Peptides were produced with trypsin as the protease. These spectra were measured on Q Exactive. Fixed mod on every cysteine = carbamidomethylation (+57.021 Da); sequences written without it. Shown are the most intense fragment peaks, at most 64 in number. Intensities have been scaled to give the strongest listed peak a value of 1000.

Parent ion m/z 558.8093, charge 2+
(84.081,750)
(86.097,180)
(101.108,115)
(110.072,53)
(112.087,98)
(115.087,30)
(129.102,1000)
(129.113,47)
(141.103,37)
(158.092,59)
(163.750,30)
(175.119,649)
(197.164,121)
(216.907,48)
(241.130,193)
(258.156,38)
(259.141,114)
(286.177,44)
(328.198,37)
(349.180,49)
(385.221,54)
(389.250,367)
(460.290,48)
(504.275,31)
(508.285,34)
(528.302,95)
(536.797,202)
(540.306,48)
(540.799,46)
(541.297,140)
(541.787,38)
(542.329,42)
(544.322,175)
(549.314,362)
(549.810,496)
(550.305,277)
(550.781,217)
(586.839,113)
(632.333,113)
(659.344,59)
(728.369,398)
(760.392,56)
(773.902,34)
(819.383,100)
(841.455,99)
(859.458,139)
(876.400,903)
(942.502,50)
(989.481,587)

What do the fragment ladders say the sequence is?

Converting the precursor at m/z 558.8093 (2+) to neutral mass gives 1115.604 Da.

We read the y series from the C-terminus, starting from water plus a proton (19.018):
y1 175.119: +156.101 = R
y3 389.250: +214.131 = a gap that may be L/I + T (this step gives no order)
y4 504.275: +115.025 = D
y? 632.333: +128.058 = a gap that may be Q, or A + G (this step gives no order)
y? 760.392: +128.059 = Q
y? 859.458: +99.066 = V
What remains between the final y ion and the whole peptide (MH+)? 257.15 = a gap that may be E + K, or R + T (this step gives no order)

b-ion ladder, read starting at the N-terminus, from a single proton (1.007):
b2 258.156: +257.149 = a gap that may be E + K, or R + T (this step gives no order)
b? 728.369: +470.213 = an unread stretch
b? 841.455: +113.086 = L/I
b? 942.502: +101.047 = T
Step from the last b ion to MH+ less water: 156.10 = R

So far the sequence reads {257.149}VQ{128.058}DLTR, with masses in place of the unread parts. Each L may be isoleucine.

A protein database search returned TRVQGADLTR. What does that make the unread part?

- TR: calculated 257.149, observed 257.149
- GA: calculated 128.059, observed 128.058
The whole peptide comes to 1115.605 Da, against 1115.604 measured.

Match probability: 0.99
Matched peaks:
m/z 175.119: y1+
m/z 389.250: y3+
m/z 504.275: y4+
m/z 632.333: y6+
m/z 760.392: y7+
m/z 859.458: y8+
m/z 508.285: y9++
m/z 258.156: b2+
m/z 728.369: b7+
m/z 841.455: b8+
m/z 942.502: b9+
m/z 158.092: y1-NH3+
m/z 259.141: y2-NH3+
m/z 241.130: b2-NH3+
m/z 549.810: p-H2O++
m/z 550.305: p-NH3++
m/z 86.097: imm. L/I
m/z 112.087: imm. R-NH3
m/z 129.113: imm. R
Another precursor seems to contribute: KLGCDLQQR [z=2] - y4+ 544.322, y5+ 659.344, y7+ 876.400, y8+ 989.481